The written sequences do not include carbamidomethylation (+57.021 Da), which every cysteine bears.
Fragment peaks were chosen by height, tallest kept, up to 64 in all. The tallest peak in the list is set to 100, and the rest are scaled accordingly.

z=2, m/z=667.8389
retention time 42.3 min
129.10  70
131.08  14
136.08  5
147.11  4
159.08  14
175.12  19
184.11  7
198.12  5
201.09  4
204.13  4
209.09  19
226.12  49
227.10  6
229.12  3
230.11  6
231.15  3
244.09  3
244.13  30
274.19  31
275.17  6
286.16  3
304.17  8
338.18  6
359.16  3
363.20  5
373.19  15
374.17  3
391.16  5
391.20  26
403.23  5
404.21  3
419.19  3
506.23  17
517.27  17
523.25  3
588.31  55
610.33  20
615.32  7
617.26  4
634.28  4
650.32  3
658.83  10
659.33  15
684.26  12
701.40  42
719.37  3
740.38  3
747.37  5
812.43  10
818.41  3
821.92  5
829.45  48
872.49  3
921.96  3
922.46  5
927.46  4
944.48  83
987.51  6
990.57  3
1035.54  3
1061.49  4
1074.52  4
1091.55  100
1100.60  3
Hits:
1) DKFDQLANEVR [99%]
Calculated mass: 1333.6626 Da
Explained intensity: 73%
Backbone bonds with an ion: 10 of 10
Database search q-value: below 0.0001
Source protein: TPR repeat containing periplasmic protein (SMUL_0694, A0AA86DXE3)
Protein positions: 101-111
Taxon: Sulfurospirillum multivorans
Residues whose order the peaks leave open: none
Fragment annotation:
y1 175.12
b2-H2O 226.12
b2-NH3 227.10
int. EV 229.12
int. DQ 244.09
b2 244.13
y2 274.19
a3 363.20
b3-H2O 373.19
b3-NH3 374.17
int. FDQ 391.16
b3 391.20
y3 403.23
b4 506.23
y4 517.27
y5 588.31
y10²⁺ 610.33
b5-NH3 617.26
b5 634.28
precursor-H2O²⁺ 658.83
precursor-NH3²⁺ 659.33
y6 701.40
a6 719.37
b6 747.37
y7-NH3 812.43
b7 818.41
y7 829.45
y8-NH3 927.46
y8 944.48
b9 1061.49
y9-NH3 1074.52
y9 1091.55

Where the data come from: Species listed for the study: Sulfurospirillum multivorans and Sulfurospirillum cavolei NBRC 109482. Experimental condition: material: cells; extract: crude extract, short SDS gel cleanup. Protein digestion was performed with trypsin. Fragmentation was carried out by HCD, with Orbitrap Fusion as the instrument.